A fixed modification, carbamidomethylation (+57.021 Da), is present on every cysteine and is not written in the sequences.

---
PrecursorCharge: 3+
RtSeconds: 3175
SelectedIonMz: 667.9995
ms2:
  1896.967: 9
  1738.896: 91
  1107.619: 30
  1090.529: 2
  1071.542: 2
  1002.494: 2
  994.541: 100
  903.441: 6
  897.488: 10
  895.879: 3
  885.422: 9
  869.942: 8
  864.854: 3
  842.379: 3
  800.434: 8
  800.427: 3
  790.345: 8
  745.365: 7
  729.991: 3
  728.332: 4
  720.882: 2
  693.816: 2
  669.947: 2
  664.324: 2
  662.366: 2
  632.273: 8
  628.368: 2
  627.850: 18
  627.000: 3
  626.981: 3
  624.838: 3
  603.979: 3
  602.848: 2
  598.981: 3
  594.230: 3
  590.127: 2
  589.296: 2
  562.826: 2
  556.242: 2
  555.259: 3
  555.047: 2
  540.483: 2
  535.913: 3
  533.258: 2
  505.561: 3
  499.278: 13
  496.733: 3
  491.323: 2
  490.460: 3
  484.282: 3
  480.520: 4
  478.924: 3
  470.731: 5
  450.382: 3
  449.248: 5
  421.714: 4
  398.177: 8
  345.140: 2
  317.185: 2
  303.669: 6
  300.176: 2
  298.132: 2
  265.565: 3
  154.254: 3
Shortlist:
- FREEFEGPPLPPERSSK: 75%
- FREEFEGPLPPPERSSK: 15%
The order of two neighbouring residues is in doubt.
Observed mass: 2000.977 Da
Peaks accounted for (best match): 1107.619 y(10), 303.669 y(5)++, 800.427 y(7), 496.733 b(8)++, 589.296 y(5)-NH3, 720.882 y(13)++

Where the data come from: Taxon: Homo sapiens. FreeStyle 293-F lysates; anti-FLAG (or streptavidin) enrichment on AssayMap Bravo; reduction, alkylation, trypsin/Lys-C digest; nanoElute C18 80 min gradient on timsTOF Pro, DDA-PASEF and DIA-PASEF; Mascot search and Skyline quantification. Experimental condition: strain: FreeStyle 293-F; material: cells; treatment: vehicle (DMSO); time: 10 min. Proteolysis: trypsin.